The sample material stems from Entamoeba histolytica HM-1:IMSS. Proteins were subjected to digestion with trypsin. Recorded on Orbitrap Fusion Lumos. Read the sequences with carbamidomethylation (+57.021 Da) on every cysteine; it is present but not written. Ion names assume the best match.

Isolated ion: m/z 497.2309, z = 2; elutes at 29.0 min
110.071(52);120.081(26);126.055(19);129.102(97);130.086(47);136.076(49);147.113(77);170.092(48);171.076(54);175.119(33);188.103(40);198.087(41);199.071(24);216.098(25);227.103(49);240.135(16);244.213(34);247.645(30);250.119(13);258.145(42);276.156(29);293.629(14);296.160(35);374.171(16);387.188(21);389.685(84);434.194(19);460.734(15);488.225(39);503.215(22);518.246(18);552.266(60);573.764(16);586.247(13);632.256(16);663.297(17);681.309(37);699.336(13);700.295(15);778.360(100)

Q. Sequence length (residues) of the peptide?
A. Length: 8 residues.

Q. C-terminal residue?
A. K, lysine.

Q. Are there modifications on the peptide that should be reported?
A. Nope.

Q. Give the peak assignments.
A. 778.360 y6; 129.102 y1-H2O; 389.685 y6 2+; 147.113 y1; 552.266 y4; 227.103 int PE; 130.086 y1-NH3; 258.145 y2-H2O; 198.087 b2-H2O; 188.103 a2; 488.225 precursor-H2O 2+; 681.309 y5; 276.156 y2; 120.081 F immonium; 216.098 b2; 199.071 b2-NH3; 503.215 int PEFE; 387.188 y3-H2O; 663.297 y5-H2O; 374.171 int PEF; 632.256 int PEFEE; 700.295 b6-H2O

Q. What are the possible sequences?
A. QSPEFEEK
Confidence in the match: confident

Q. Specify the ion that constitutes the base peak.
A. The peak at m/z 778.360 is the ion y6, which here means the last 6 residues (PEFEEK), charge 1+.

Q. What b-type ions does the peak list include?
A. b2.

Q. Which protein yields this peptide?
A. Ral GTPase-activating protein subunit alpha/beta N-terminal domain-containing protein (EHI_166480, C4M7F4), residues 469 to 476.